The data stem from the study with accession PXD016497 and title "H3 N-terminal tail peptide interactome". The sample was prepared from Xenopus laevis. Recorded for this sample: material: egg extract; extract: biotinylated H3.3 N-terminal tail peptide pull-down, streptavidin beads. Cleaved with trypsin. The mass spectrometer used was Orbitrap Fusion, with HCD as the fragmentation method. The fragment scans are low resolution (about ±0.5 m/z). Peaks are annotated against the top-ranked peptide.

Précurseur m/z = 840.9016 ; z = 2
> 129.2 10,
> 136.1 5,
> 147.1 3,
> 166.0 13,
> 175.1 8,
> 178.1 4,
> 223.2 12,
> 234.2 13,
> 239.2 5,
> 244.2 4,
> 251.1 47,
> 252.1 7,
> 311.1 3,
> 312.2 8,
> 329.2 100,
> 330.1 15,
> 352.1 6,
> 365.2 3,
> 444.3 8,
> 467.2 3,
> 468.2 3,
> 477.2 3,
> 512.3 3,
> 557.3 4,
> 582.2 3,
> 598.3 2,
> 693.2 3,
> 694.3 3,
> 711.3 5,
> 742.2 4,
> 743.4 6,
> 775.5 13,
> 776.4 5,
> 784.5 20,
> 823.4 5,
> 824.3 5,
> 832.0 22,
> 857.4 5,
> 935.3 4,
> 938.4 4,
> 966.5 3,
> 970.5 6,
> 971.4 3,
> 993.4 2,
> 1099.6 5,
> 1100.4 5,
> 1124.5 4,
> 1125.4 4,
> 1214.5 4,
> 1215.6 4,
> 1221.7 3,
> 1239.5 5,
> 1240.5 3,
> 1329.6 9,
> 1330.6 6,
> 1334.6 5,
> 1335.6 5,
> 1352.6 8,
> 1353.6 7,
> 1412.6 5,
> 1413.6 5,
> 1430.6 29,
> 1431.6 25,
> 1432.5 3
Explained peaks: 175.1 is y1, 223.2 is a2, 251.1 is b2, 311.1 is y3-H2O, 312.2 is y3-NH3, 329.2 is y3, 352.1 is b3, 444.3 is y4, 467.2 is b4, 557.3 is y5, 582.2 is b5, 693.2 is b6-H2O, 711.3 is b6, 743.4 is y6, 775.5 is y13-H2O^2+, 784.5 is y13^2+, 832.0 is prec-H2O^2+, 857.4 is y7, 938.4 is b8, 970.5 is y8, 971.4 is y8 M+1, 1099.6 is y9, 1124.5 is b9, 1214.5 is y10, 1329.6 is y11, 1330.6 is y11 M+1, 1334.6 is b11-H2O, 1335.6 is b11-NH3, 1352.6 is b11, 1353.6 is b11 M+1, 1412.6 is y12-H2O, 1413.6 is y12-NH3, 1430.6 is y12
Best match: LHTDDELNWLDPGR
How sure: 99%
Modifications: none; Molecular formula: C73H109N21O25; Calculated monoisotopic mass: 1679.7903 Da; Intensity explained: 69%; Bonds covered: 12 of 13; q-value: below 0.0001; Observed mass: 1679.789 Da; Stretches of unproven order: P12-G13